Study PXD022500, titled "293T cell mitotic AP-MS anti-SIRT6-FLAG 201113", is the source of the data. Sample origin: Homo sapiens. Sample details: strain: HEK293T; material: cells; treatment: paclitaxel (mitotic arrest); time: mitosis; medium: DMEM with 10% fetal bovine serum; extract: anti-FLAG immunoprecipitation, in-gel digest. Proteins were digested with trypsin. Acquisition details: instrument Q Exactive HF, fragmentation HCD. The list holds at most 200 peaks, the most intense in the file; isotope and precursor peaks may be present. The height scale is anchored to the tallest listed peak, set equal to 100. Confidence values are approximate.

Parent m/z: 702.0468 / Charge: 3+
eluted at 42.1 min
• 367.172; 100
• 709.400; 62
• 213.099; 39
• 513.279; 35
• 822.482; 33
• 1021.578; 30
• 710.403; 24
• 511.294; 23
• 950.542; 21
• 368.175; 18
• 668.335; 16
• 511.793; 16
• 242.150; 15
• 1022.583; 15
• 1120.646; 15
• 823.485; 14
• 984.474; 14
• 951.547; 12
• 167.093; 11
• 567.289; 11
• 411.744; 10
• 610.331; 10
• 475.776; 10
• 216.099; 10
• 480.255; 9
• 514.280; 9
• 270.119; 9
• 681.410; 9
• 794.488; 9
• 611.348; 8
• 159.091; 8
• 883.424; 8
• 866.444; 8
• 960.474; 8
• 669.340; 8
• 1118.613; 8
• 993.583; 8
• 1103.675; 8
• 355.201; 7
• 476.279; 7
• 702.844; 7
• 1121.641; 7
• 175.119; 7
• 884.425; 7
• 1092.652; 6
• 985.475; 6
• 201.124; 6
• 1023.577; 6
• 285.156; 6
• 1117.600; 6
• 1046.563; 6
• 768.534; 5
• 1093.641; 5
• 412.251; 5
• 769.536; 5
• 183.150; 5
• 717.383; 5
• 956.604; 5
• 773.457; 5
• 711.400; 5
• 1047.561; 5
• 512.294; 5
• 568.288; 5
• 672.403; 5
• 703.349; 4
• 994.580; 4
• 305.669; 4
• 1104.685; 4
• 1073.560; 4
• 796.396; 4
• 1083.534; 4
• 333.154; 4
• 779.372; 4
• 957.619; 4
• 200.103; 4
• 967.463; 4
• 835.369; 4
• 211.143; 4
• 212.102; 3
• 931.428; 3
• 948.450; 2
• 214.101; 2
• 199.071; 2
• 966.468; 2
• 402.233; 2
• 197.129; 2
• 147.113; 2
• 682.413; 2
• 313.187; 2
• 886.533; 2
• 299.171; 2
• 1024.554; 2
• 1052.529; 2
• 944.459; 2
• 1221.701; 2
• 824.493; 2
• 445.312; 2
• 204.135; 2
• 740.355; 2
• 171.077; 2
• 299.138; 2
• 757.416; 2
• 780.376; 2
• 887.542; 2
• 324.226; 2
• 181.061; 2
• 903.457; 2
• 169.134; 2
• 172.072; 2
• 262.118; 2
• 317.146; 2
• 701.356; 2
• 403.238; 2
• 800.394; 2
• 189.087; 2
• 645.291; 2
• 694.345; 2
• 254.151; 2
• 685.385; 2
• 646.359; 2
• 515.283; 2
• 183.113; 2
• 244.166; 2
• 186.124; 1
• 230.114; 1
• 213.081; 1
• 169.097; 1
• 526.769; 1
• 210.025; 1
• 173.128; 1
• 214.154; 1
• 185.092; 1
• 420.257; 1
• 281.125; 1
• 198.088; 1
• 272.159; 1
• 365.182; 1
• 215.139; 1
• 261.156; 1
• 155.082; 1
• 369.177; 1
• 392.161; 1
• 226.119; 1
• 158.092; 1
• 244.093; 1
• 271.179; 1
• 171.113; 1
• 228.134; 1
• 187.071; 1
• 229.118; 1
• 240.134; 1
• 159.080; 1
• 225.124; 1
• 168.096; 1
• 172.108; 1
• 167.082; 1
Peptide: RIQDPVLQAVTSQTSLPGH[Carbamidomethyl] (very likely)
Molecular formula: C90H150N28O30 | Calculated mass: 2103.1073 Da | Protein: tRNA (guanine-N(7)-)-methyltransferase (METTL1, Q9UBP6) | Organism: Homo sapiens | Precursor neutral mass: 2103.119 Da | Order not fixed by the main ion series: R1-D4
Peak assignments:
| m/z | ion |
|---|---|
| 155.082 | internal PG |
| 169.134 | internal PV-28 |
| 171.077 | internal TS-18 |
| 171.113 | internal AV |
| 172.108 | internal QA-28 |
| 173.128 | internal VT-28 |
| 183.113 | internal VT-18 |
| 183.150 | internal LP-28 |
| 189.087 | internal TS |
| 197.129 | internal PV |
| 198.088 | internal SQ-18 |
| 200.103 | internal QA |
| 201.124 | internal VT |
| 211.143 | internal LP |
| 212.102 | internal QT-18 |
| 213.099 | y1 |
| 214.101 | y1 isotope |
| 214.154 | internal IQ-28 |
| 216.099 | internal SQ |
| 230.114 | internal QT |
| 242.150 | internal IQ |
| 244.093 | internal QD |
| 254.151 | internal AVT-18 |
| 270.119 | y2 |
| 272.159 | internal AVT |
| 299.171 | internal QAV |
| 305.669 | b5^2+ |
| 313.187 | internal LQA |
| 317.146 | internal TSQ |
| 355.201 | b6^2+ |
| 367.172 | y3 |
| 368.175 | y3 isotope |
| 369.177 | y3 2nd isotope |
| 411.744 | b7^2+ |
| 475.776 | b8^2+ |
| 476.279 | b8^2+ isotope |
| 480.255 | y4 |
| 511.294 | b9^2+ |
| 511.793 | b9^2+ isotope |
| 512.294 | b9^2+ 2nd isotope |
| 513.279 | b4 |
| 514.280 | b4 isotope |
| 515.283 | b4 2nd isotope |
| 567.289 | y5 |
| 568.288 | y5 isotope |
| 610.331 | b5 |
| 611.348 | b11^2+ |
| 646.359 | b12-17^2+ |
| 668.335 | y6 |
| 669.340 | y6 isotope |
| 709.400 | b6 |
| 710.403 | b6 isotope |
| 711.400 | b6 2nd isotope |
| 779.372 | y7-17 |
| 780.376 | y7-17 isotope |
| 794.488 | a7 |
| 796.396 | y7 |
| 822.482 | b7 |
| 823.485 | b7 isotope |
| 824.493 | b7 2nd isotope |
| 883.424 | y8 |
| 884.425 | y8 isotope |
| 950.542 | b8 |
| 951.547 | b8 isotope |
| 966.468 | y9-18 |
| 984.474 | y9 |
| 985.475 | y9 isotope |
| 993.583 | a9 |
| 994.580 | a9 isotope |
| 1021.578 | b9 |
| 1022.583 | b9 isotope |
| 1023.577 | b9 2nd isotope |
| 1083.534 | y10 |
| 1092.652 | a10 |
| 1120.646 | b10 |
| 1121.641 | b10 isotope |
| 1221.701 | b11 |